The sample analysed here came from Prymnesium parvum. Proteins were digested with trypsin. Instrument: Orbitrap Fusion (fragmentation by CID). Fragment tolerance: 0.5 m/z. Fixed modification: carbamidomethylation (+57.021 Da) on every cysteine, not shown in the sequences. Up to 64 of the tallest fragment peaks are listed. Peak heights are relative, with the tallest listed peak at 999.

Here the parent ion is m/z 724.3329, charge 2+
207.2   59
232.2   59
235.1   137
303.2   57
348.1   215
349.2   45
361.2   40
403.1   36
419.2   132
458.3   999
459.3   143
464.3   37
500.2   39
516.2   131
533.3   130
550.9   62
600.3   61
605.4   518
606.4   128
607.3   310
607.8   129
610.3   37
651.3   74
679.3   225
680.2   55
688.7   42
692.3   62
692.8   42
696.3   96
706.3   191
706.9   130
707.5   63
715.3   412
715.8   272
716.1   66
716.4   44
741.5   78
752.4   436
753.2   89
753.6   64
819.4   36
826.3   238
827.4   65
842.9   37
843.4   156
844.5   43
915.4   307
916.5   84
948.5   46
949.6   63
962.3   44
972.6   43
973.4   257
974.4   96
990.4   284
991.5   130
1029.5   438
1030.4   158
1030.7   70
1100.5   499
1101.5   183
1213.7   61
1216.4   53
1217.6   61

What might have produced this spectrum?
AYIANYM(ox)FPEGR
Conf.: 99%

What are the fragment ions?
{"y4": 458.3, "y5": 605.4, "y9": 1100.5, "y8": 1029.5, "y6": 752.4, "p-H2O++": 715.3, "y10++": 607.3, "y7": 915.4, "b8": 990.4, "b8-NH3": 973.4, "b7-NH3": 826.3, "b6-NH3": 679.3, "b3": 348.1, "y9 M+1": 1101.5, "y8 M+1": 1030.4, "b7": 843.4, "y4 M+1": 459.3, "b2": 235.1, "b4": 419.2, "b5-NH3": 516.2, "b5": 533.3, "b8 M+1": 991.5, "y5 M+1": 606.4, "b6": 696.3, "b8-NH3 M+1": 974.4, "y6 M+1": 753.2, "y7 M+1": 916.5, "b7-NH3 M+1": 827.4, "y9++": 550.9, "y10": 1213.7, "a2": 207.2, "y2": 232.2, "b6-NH3 M+1": 680.2, "b7 M+1": 844.5, "y3": 361.2}

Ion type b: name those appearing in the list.
b2, b3, b4, b5, b6, b7 and b8.